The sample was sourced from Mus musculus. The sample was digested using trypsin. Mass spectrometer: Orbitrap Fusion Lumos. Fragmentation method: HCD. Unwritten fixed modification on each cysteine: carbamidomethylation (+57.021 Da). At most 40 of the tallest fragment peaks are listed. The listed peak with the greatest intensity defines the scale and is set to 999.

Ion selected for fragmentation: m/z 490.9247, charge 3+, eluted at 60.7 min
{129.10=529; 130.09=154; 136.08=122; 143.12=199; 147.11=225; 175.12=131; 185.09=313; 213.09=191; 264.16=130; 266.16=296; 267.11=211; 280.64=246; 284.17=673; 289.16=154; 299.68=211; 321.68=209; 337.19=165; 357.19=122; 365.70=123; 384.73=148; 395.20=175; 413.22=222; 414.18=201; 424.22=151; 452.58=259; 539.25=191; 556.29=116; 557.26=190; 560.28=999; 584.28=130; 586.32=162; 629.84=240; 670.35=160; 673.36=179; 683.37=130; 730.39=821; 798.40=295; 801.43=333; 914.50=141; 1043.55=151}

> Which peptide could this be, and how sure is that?
DPSKELAGLFEHK - 0.99

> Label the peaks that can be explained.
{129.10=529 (y1-H2O); 130.09=154 (y1-NH3); 136.08=122 (none); 143.12=199 (none); 147.11=225 (y1); 175.12=131 (none); 185.09=313 (a2); 213.09=191 (b2); 264.16=130 (none); 266.16=296 (y2-H2O); 267.11=211 (int EH); 280.64=246 (y4++); 284.17=673 (y2); 289.16=154 (none); 299.68=211 (none); 321.68=209 (none); 337.19=165 (y5++); 357.19=122 (none); 365.70=123 (y6++); 384.73=148 (none); 395.20=175 (y3-H2O); 413.22=222 (y3); 414.18=201 (int FEH); 424.22=151 (none); 452.58=259 (y12+++); 539.25=191 (b5-H2O); 556.29=116 (none); 557.26=190 (b5); 560.28=999 (y4); 584.28=130 (none); 586.32=162 (y10++); 629.84=240 (y11++); 670.35=160 (b6); 673.36=179 (y5); 683.37=130 (none); 730.39=821 (y6); 798.40=295 (b8); 801.43=333 (y7); 914.50=141 (y8); 1043.55=151 (y9)}